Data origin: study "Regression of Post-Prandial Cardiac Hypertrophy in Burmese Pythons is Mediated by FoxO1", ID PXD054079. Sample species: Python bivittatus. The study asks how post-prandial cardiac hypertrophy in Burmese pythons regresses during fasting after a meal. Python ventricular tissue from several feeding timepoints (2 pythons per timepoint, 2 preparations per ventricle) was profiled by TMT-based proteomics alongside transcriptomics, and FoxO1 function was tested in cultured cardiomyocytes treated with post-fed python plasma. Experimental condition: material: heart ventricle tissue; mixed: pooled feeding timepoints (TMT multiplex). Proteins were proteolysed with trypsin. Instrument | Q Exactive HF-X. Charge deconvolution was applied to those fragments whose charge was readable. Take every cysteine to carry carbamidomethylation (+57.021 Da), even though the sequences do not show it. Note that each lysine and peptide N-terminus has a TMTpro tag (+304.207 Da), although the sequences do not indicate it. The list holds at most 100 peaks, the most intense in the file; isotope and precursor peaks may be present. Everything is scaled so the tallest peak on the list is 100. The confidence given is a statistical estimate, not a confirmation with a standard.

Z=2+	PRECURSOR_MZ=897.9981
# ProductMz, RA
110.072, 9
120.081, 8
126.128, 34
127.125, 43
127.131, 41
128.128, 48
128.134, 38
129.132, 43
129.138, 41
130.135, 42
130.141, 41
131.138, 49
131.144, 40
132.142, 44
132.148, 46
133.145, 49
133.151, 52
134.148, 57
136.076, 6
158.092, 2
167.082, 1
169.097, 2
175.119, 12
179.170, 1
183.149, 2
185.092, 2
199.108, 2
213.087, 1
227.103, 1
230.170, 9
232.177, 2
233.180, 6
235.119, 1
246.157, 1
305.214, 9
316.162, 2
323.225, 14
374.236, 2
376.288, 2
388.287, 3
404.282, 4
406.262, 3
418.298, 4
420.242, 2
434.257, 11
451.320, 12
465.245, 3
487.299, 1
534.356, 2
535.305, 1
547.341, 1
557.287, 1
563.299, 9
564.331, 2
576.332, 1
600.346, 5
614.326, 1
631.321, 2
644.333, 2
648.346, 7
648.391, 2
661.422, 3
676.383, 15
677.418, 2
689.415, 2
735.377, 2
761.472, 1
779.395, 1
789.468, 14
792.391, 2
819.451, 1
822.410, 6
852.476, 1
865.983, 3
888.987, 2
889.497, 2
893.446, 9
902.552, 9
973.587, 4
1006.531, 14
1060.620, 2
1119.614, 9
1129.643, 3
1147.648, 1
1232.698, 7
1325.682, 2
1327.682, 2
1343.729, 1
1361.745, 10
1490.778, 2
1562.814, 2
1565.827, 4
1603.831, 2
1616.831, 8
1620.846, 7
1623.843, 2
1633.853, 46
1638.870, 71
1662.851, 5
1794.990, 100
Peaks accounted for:
F immonium 120.081
reporter 126.128
reporter 127.125
reporter 127.131
reporter 128.128
reporter 128.134
reporter 129.132
reporter 129.138
reporter 130.135
reporter 130.141
reporter 131.138
reporter 131.144
reporter 132.142
reporter 132.148
reporter 133.145
reporter 133.151
reporter 134.148
y1-NH3 158.092
y1 175.119
y2 246.157
whole tag 305.214
y3-NH3 316.162
a1 406.262
b1 434.257
a2 535.305
b2 563.299
y6-NH3 631.321
y6 648.346
a3 648.391
b3 676.383
y7 735.377
a4 761.472
b4 789.468
y8 822.410
p-H2O^2 888.987
p-H2O^2 isotope 889.497
y9 893.446
b5 902.552
b6 973.587
y10 1006.531
b7 1060.620
y11 1119.614
b8-H2O 1129.643
b8 1147.648
y12 1232.698
y13-H2O 1343.729
y13 1361.745
p 1794.990
Peptide call: EELILASSPAFSAR (99%)
Precursor error: -1.8 ppm; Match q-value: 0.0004; Source protein: protein kinase C (PKN1, A0A9F5N1V3); Position in protein: 294-307; Precursor neutral mass: 1793.982 Da